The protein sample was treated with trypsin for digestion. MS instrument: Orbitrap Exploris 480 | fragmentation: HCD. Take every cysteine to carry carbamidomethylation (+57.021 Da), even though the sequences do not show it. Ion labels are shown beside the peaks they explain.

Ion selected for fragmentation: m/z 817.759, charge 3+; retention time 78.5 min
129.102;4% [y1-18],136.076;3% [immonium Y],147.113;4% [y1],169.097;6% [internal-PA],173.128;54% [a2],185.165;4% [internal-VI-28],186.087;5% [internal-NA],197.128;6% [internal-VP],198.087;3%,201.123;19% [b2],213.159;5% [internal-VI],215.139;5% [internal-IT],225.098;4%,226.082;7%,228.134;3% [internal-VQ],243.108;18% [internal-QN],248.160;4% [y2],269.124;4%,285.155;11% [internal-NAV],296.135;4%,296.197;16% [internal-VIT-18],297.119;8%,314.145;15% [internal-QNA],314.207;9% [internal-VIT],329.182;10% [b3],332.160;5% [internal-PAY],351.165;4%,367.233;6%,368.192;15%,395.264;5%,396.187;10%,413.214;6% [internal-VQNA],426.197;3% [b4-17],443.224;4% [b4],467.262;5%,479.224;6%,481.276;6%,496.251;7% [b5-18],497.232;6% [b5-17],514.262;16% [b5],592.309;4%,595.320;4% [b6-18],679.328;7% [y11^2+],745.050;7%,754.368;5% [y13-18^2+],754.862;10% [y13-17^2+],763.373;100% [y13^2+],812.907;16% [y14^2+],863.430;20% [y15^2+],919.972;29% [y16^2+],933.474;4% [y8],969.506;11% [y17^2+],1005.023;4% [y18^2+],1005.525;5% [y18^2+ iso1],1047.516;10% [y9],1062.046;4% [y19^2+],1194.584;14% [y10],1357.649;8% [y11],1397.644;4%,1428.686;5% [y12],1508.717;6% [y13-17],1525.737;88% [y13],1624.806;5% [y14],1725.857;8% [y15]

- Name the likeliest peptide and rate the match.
  TVQNAVITVPAYFNDSQRQATK
Chance of being right: 99%

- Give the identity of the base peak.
  At m/z 763.373 the ion is y13^2+, which denotes the last 13 residues (PAYFNDSQRQATK), charge 2+.

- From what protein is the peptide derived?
  Heat shock 70 kDa protein cognate 4 (LOC113506423, A0A7E5WY23), residues 140 to 161 (other genes whose proteins hold it: 2).

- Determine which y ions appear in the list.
  y1, y2, y8, y9, y10, y11, y12, y13, y14, y15, y16, y17, y18 and y19.